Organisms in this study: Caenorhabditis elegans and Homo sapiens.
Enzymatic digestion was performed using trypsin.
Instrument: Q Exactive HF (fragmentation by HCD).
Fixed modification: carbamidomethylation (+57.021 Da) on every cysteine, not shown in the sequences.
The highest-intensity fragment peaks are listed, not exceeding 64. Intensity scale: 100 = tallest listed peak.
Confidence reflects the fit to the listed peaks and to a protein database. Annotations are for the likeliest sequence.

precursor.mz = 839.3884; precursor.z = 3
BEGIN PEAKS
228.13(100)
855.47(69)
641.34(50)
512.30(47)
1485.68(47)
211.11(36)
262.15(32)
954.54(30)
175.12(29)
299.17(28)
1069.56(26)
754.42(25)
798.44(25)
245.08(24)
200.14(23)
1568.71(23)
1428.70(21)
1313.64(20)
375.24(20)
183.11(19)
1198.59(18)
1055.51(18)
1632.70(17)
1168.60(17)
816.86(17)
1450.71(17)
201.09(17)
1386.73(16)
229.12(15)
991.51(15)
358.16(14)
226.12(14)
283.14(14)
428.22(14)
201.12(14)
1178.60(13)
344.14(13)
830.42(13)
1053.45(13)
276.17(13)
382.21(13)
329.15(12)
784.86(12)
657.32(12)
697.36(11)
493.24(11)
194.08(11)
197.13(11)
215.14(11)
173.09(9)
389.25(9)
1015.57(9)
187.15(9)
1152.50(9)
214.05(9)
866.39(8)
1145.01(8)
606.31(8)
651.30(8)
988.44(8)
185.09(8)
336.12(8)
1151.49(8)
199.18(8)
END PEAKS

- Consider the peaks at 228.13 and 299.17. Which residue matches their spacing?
  The separation is 71.04, consistent with alanine (A) at residue mass 71.04.

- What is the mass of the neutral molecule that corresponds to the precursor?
  2515.143 Da, i.e. (m/z − 1.00728) × 3.

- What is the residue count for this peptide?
  Residue count: 22.

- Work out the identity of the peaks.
  175.12 y1 +R, 262.15 y2 +S, 375.24 y3 +L, 512.30 y4 +H, 641.34 y5 +E, 754.42 y6 +I, 855.47 y7 +T, 954.54 y8 +V, 1069.56 y9 +D, 1198.59 y10 +E, 1313.64 y11 +D, 657.32 y11 2+, 1485.68 y13 +GD, 1632.70 y14 +M[+15.9949], 816.86 y14 2+, 866.39 y15 2+ +V, 988.44 y17 2+ +DE, 1145.01 y20 2+ +AEL, 228.13 b2 +VQ, 299.17 b3 +A, 428.22 b4 +E, 1568.71 y14-CH4SO, 211.11 b2-NH3, 200.14 a2, 173.09 internal AE-CO, 183.11 internal VT-H2O, 187.15 internal TI-CO, 197.13 internal TI-H2O, 201.09 internal AE, 201.12 internal VT, 215.14 internal TI, 229.12 internal LD, 245.08 internal DE, 329.15 internal QAE, 344.14 internal DEV

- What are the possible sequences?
  VQAELDEVM[+15.9949]GDDEDVTIEHLSR
Certainty: 99%